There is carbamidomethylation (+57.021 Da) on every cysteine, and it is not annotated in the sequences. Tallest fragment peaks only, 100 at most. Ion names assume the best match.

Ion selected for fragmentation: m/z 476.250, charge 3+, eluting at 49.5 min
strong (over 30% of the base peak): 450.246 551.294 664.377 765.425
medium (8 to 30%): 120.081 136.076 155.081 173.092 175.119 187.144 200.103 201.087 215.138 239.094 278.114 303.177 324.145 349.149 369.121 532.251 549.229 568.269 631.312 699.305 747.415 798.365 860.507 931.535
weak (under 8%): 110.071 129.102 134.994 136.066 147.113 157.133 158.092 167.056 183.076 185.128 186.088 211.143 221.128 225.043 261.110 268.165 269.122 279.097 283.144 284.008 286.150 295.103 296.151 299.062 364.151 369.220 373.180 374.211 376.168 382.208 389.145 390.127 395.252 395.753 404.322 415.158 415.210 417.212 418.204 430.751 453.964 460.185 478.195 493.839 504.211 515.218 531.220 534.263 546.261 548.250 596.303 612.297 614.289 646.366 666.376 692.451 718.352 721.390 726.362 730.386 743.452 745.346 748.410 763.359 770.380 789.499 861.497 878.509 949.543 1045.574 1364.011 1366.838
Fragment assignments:
- 120.081: imm. F
- 136.076: imm. Y
- 157.133: internal-AL-CO
- 158.092: y1-NH3
- 173.092: a2
- 175.119: y1
- 183.076: b2-H2O
- 185.128: internal-AL
- 186.088: internal-NA
- 187.144: internal-LT-CO
- 201.087: b2
- 215.138: internal-LT
- 278.114: internal-YN
- 286.150: y2-NH3
- 303.177: y2
- 349.149: internal-YNA
- 364.151: b3
- 374.211: y6-H2O++
- 430.751: y7-H2O++
- 450.246: y3
- 460.185: b4-H2O
- 478.195: b4
- 531.220: b5-H2O
- 534.263: y4-NH3
- 549.229: b5
- 551.294: y4
- 646.366: y5-H2O
- 664.377: y5
- 745.346: b7-H2O
- 747.415: y6-H2O
- 763.359: b7
- 765.425: y6
- 860.507: y7-H2O
- 878.509: y7
- 931.535: y8-H2O
- 949.543: y8
- 1045.574: y9-H2O
Candidate sequences:
1. AQ[Deamidated]YNALTLTFQR - 0.80
2. AQYN[Deamidated]ALTLTFQR - 0.15
Positional isomers that this scan does not fully resolve.

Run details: In terms of species, the sample is from Homo sapiens. Cleavage enzyme: trypsin. Fragmentation used: HCD.